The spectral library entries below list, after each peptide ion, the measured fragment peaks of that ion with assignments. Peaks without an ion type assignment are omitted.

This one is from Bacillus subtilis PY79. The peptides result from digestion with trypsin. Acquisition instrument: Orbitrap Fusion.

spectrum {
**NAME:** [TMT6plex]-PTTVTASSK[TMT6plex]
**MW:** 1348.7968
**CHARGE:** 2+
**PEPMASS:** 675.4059
mz	abundance (%)	Ion
230.170	100	intact tag
376.276	34	y1
428.272	5	b2
463.309	25	y2
529.320	11	b3
550.341	44	y3
600.395	9	a4
621.379	39	y4
628.389	14	b4
704.418	6	y5-H2O
722.426	62	y5
729.437	15	b5
800.472	12	b6
821.494	31	y6
887.506	6	b7
904.529	10	y7-H2O
922.543	42	y7
974.538	6	b8
1005.578	11	y8-H2O
}
Confidence: 0.99

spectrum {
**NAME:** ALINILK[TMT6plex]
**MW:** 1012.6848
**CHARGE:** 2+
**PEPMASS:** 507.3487
mz	abundance (%)	Ion
157.134	32	a2
185.129	25	b2
199.181	4	internal-LI-CO
200.140	13	internal-IN-CO
227.176	2	internal-LI
228.134	24	internal-IN
230.170	38	intact tag
298.213	7	b3
376.276	78	y1
395.230	2	b4-NH3
412.256	5	b4
489.361	100	y2
602.446	30	y3
699.462	7	y4-NH3
716.489	33	y4
812.547	4	y5-NH3
829.573	8	y5
}
Confidence: 0.85
Competing matches: ALLNIIK[TMT6plex] (0.10)

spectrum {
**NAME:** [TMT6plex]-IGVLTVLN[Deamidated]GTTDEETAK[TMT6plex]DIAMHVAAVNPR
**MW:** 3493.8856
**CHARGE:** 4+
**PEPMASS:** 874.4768
mz	abundance (%)	Ion
110.072	47	immonium H
175.119	7	y1
230.171	40	intact tag
255.146	12	y2-NH3
272.173	12	y2
315.260	9	a1
343.255	13	b1
369.188	13	y3-NH3
386.216	6	y3
400.277	19	b2
471.351	15	a3
499.346	66	b3
556.322	13	y5
584.434	6	a4
612.430	64	b4
627.359	65	y6
659.395	18	internal-ETAK[TMT6plex]
685.482	6	a5
695.467	69	b5-H2O
713.478	100	b5
726.428	47	y7
784.551	8	a6
794.536	30	b6-H2O
812.547	44	b6
863.486	35	y8
925.630	23	b7
994.526	16	y9
1040.656	12	b8
1065.563	22	y10
1178.642	16	y11
1293.675	10	y12
1650.932	7	y13
1721.972	11	y14
1823.012	15	y15
1952.059	16	y16
2063.099	6	y17-H2O
2081.100	30	y17
2196.128	18	y18
2297.178	17	y19
2317.255	29	b18
2398.228	11	y20
2455.250	27	y21
}
Confidence: 0.99

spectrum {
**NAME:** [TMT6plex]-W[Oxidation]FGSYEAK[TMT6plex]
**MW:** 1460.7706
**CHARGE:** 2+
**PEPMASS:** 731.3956
mz	abundance (%)	Ion
120.081	6	immonium F
136.076	12	immonium Y
230.170	100	intact tag
376.277	34	y1
404.251	3	a1
432.246	12	b1
447.314	10	y2
576.357	4	y3
636.336	6	b3
723.368	5	b4
739.423	4	y4
883.476	8	y6
1015.477	7	b6
1030.540	11	y7
}
Confidence: 0.90

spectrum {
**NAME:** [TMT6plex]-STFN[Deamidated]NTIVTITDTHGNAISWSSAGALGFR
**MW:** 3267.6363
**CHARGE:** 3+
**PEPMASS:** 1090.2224
mz	abundance (%)	Ion
110.071	39	immonium H
120.080	6	immonium F
167.093	4	internal-HG-CO
175.119	15	y1
187.144	9	internal-TI-CO
195.087	8	internal-HG
215.139	6	internal-TI
230.170	23	intact tag
239.114	8	internal-TH
289.207	4	a1
309.131	4	internal-HGN
317.202	10	b1
362.182	4	y3-NH3
379.209	4	y3
380.168	8	internal-HGNA
390.255	4	a2
418.250	18	b2
475.266	5	y4-NH3
492.293	5	y4
537.325	8	a3
565.319	26	b3
620.352	9	y6
680.347	87	b4
691.389	7	y7
778.422	12	y8
794.390	37	b5
865.455	26	y9
867.444	13	a6
877.429	37	b6-H2O
895.439	100	b6
980.528	14	a7
990.507	21	b7-H2O
1008.523	48	b7
1051.535	25	y10
1107.592	35	b8
1120.564	7	y11-H2O
1138.568	70	y11
1190.629	23	b9-H2O
1208.639	20	b9
1251.651	29	y12
1321.721	4	b10
1322.696	23	y13
1436.730	11	y14
1493.754	40	y15
1537.805	7	b12
1630.823	5	y16
1832.927	4	b15
1946.973	13	b16
}
Confidence: 0.98